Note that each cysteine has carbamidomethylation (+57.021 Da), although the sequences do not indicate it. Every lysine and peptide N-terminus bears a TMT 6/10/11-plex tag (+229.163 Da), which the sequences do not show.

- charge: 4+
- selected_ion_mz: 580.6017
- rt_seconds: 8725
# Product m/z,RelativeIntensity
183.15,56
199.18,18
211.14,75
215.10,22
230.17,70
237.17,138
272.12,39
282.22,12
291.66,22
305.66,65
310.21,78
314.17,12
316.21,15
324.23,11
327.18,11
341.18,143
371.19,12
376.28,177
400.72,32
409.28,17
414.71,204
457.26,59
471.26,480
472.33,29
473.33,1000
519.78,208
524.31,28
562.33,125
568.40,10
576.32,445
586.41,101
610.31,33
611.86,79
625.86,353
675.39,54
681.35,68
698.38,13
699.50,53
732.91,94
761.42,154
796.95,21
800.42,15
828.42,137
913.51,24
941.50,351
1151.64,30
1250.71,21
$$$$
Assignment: ENHAFLPIVVDGVLLPK - 0.99
PTMs: only the fixed ones | Molecular formula: C104[13C]8H181N23[15N]2O27 | Calculated mass: 2318.3768 Da | Explained intensity: 92% | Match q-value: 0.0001
Peak labels: 183.15 is internal LP-CO, 211.14 is internal LP, 215.10 is internal VD, 230.17 is intact tag, 237.17 is y2(2+), 272.12 is internal VDG, 305.66 is b3(2+), 310.21 is internal PIV, 314.17 is internal VVD, 324.23 is internal LPI, 341.18 is b4(2+), 371.19 is internal VVDG, 376.28 is y1, 409.28 is internal PIVV, 414.71 is b5(2+), 471.26 is b6(2+), 473.33 is y2, 519.78 is b7(2+), 524.31 is internal PIVVD, 568.40 is y3-H2O, 576.32 is b8(2+), 586.41 is y3, 610.31 is b3, 625.86 is b9(2+), 675.39 is b10(2+), 681.35 is b4, 699.50 is y4, 732.91 is b11(2+), 761.42 is b12(2+), 800.42 is a5, 828.42 is b5, 913.51 is a6, 941.50 is b6, 1151.64 is b8, 1250.71 is b9

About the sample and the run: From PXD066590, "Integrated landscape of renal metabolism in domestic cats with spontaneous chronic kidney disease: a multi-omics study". The sample was taken from Felis catus. Conditions of this sample: material: kidney medulla. Protease used: trypsin. Instrument | Orbitrap Fusion Lumos.